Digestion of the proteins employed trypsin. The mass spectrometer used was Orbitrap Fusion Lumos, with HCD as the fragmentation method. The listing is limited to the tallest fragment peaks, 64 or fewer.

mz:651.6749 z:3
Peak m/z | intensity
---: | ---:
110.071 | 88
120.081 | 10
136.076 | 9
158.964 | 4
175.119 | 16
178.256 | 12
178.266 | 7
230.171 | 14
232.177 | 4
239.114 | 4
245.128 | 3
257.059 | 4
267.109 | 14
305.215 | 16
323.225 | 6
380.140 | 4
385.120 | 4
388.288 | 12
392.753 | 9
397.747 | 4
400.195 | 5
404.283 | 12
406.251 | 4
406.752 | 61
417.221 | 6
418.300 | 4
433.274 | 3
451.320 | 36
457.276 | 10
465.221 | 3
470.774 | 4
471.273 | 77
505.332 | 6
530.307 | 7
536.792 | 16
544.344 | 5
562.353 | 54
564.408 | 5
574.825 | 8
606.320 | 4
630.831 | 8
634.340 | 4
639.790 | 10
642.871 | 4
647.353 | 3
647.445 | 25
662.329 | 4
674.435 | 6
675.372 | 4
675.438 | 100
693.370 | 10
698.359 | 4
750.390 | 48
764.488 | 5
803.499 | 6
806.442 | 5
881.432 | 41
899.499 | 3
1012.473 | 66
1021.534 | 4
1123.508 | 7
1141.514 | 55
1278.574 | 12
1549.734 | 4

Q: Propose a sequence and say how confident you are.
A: [+304.2071]-VTGIHEMMGYIQNR, very strong

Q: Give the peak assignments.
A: [(175.119, "y_1"), (417.221, "y_3"), (530.307, "y_4"), (693.370, "y_5"), (750.390, "y_6"), (881.432, "y_7"), (1012.473, "y_8"), (1141.514, "y_9"), (1278.574, "y_10"), (639.790, "y_10²⁺"), (1549.734, "y_13"), (404.283, "b_1"), (505.332, "b_2"), (562.353, "b_3"), (675.438, "b_4"), (406.752, "b_5²⁺"), (471.273, "b_6²⁺"), (536.792, "b_7²⁺"), (630.831, "b_9²⁺"), (400.195, "y_3-NH3"), (1123.508, "y_9-H2O"), (544.344, "b_3-H2O"), (397.747, "b_5-H2O²⁺"), (647.445, "a_4"), (239.114, "int. HE-CO"), (267.109, "int. HE"), (465.221, "int. MGYI"), (110.071, "imm H"), (136.076, "imm Y"), (305.215, "tag ion")]

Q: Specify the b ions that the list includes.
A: b1, b2, b3, b4, b5, b6, b7 and b9.

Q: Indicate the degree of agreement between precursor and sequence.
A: By calculation the m/z is 651.6717, which means an error of +4.9 ppm.

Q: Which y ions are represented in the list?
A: y1, y3, y4, y5, y6, y7, y8, y9, y10 and y13.

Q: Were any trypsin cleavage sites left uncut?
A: No, none.